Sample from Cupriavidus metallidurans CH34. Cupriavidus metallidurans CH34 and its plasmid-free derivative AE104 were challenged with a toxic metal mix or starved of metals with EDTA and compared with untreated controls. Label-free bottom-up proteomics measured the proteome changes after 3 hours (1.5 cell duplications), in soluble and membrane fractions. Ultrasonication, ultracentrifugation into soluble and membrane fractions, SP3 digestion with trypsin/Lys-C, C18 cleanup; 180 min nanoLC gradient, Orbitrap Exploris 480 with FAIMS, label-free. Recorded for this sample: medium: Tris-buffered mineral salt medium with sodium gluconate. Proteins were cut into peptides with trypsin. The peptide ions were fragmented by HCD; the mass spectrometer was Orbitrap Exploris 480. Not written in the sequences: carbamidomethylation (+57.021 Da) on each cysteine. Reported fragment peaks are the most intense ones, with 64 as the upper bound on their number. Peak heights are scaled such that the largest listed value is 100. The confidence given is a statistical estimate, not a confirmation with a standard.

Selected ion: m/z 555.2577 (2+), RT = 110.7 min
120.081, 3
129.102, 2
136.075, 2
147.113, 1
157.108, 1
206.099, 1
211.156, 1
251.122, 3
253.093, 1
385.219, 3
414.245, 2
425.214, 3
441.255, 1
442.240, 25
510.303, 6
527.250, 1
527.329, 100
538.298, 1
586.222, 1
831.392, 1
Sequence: MFDAFHDVK
Probability correct: 60%
Marked peaks:
120.081, 3 "imm. F"
129.102, 2 "y1-H2O"
136.075, 2 "unknown"
147.113, 1 "y1"
157.108, 1 "unknown"
206.099, 1 "unknown"
211.156, 1 "unknown"
251.122, 3 "a2"
253.093, 1 "unknown"
385.219, 3 "unknown"
414.245, 2 "unknown"
425.214, 3 "unknown"
441.255, 1 "unknown"
442.240, 25 "unknown"
510.303, 6 "unknown"
527.250, 1 "unknown"
527.329, 100 "unknown"
538.298, 1 "unknown"
586.222, 1 "unknown"
831.392, 1 "y7"